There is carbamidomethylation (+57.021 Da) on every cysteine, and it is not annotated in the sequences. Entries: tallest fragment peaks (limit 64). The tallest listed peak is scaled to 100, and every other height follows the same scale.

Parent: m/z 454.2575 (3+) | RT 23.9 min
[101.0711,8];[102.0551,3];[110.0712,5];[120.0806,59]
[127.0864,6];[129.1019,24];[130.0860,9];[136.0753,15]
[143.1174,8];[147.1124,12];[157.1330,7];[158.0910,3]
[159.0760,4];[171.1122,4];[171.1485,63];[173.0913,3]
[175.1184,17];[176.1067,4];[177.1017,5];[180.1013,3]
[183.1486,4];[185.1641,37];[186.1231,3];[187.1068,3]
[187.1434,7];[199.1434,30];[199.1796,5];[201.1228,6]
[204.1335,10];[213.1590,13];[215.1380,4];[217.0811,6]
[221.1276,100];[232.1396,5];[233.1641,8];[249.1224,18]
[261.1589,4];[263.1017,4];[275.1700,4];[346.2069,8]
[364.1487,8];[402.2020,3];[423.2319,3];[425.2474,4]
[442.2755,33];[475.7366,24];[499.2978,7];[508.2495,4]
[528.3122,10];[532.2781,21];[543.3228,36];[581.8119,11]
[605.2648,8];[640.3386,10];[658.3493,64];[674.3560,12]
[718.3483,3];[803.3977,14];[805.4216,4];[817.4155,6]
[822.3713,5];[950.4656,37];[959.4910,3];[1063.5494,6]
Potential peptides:
1. VVVIFEGRDAAGK (confidence 0.99)
Modified residues: none
Mass error: -0.3 ppm
Intensity explained: 41%
Bonds covered: 9 of 12
Observed mass: 1359.751 Da
Fragment assignments: immonium E at 102.0551; immonium F at 120.0806; y1-H2O at 129.1019; y1-NH3 at 130.0860; y1 at 147.1124; a2 at 171.1485; y2-H2O at 186.1231; y2-NH3 at 187.1068; b2 at 199.1434; y2 at 204.1335; y3 at 275.1700; y4 at 346.2069; y8++ at 402.2020; y9++ at 475.7366; y10++ at 532.2781; y11++ at 581.8119; y7 at 674.3560; y8 at 803.3977; y9 at 950.4656; y10 at 1063.5494

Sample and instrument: Recorded for this sample: organism: Homo sapiens; material: ancient dental calculus; protein fraction: insoluble (GuHCl). Protein digestion was performed with trypsin.